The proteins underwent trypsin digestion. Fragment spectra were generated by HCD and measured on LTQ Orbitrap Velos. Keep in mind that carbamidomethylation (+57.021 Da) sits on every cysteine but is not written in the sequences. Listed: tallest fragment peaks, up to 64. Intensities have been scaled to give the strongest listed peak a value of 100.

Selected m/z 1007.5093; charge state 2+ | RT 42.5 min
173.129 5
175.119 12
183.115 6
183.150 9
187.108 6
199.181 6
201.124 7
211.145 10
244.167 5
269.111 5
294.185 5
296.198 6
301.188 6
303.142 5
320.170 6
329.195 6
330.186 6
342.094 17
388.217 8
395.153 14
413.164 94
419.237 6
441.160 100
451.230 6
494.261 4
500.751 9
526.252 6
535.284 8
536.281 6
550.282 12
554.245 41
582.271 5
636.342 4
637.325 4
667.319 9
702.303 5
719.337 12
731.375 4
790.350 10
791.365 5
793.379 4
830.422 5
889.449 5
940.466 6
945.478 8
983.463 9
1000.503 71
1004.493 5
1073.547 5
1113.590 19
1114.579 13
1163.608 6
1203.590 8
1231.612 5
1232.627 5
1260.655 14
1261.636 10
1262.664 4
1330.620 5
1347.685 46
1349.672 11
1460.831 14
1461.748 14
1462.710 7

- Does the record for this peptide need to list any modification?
  Yes, it is modified: cyclisation to pyroglutamate on the N-terminus.

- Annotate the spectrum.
  175.119: y1; 451.230: y3; 582.271: y4; 719.337: y5; 1000.503: y8; 500.751: y8 2+; 1113.590: y9; 1260.655: y10; 1347.685: y11; 342.094: b3; 441.160: b4; 554.245: b5; 702.303: y5-NH3; 413.164: a4; 526.252: a5; 173.129: IS-CO internal; 183.150: LP-CO internal; 201.124: IS internal; 211.145: LP internal; 550.282: PLAHM internal

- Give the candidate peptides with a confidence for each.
  [Gln->pyro-Glu]-QDDVLISFLPLAHMFER
Conf.: very strong
Lower-ranked matches: -
Looks chimeric with: YRLPSNVDQSALSCSLSADGM[Oxidation]LTFSGPK (3+, m/z 1006.48): 244.167: y2; 301.188: y3; 320.170: b2; 388.217: y4; 535.284: y5; 945.478: b8; 1231.612: b11